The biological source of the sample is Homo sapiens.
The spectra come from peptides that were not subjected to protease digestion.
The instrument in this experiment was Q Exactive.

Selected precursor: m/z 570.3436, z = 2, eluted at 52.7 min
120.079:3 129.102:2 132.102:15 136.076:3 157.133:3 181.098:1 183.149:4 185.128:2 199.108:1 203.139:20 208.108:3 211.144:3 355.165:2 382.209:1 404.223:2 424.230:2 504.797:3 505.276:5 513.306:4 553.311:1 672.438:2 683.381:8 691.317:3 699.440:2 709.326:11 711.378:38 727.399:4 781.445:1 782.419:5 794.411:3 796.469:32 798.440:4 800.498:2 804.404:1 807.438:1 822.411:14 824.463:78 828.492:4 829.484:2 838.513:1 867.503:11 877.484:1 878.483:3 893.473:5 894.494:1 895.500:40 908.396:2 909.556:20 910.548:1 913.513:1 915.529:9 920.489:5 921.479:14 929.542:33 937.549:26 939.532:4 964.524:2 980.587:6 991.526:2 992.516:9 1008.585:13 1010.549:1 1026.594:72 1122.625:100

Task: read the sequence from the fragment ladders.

The precursor m/z of 570.3436 at charge 2+ translates to a neutral mass of 1138.673 Da.

y ions: C-terminus first, starting mass water plus a proton (19.018):
y1 132.102: +113.084 = L/I
y2 203.139: +71.037 = A
y 828.492: +625.353 = a gap of unknown composition
y 929.542: +101.050 = T
y 1026.594: +97.052 = P
Taking the last y ion from MH+ leaves 113.09 = L/I

b ladder from the N-terminus, baseline proton = 1.007:
b2 211.144: +210.137 = possibly L/I + P
b 711.378: +500.234 = a gap of unknown composition
b 824.463: +113.085 = L/I
b 937.549: +113.086 = L/I
b 1008.585: +71.036 = A
From the last b ion up to MH+ less water: 113.08 = L/I

Given the precursor mass, the b ion at 711.378 and the y ion at 828.492 break bonds that are 399.18 apart: a gap of unknown composition

What the steps support is LPT(399.18 Da)LLAL; they leave the rest open. I and L are not distinguished.

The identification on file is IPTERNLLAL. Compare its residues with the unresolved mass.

Gap 399.18 -> ERN (399.187)
Whole peptide: calculated 1138.671 Da, measured 1138.673.

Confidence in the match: firm, 99%
Fragment assignments: 132.10: y_1; 181.10: PT-H2O internal; 183.15: a_2; 185.13: y_2-H2O; 199.11: PT internal; 203.14: y_2; 211.14: b_2; 404.22: b_7-NH3++; 504.80: b_9++; 683.38: a_6; 711.38: b_6; 796.47: a_7; 807.44: b_7-NH3; 824.46: b_7; 828.49: y_7; 909.56: a_8; 929.54: y_8; 937.55: b_8; 980.59: a_9; 1008.59: b_9; 1026.59: y_9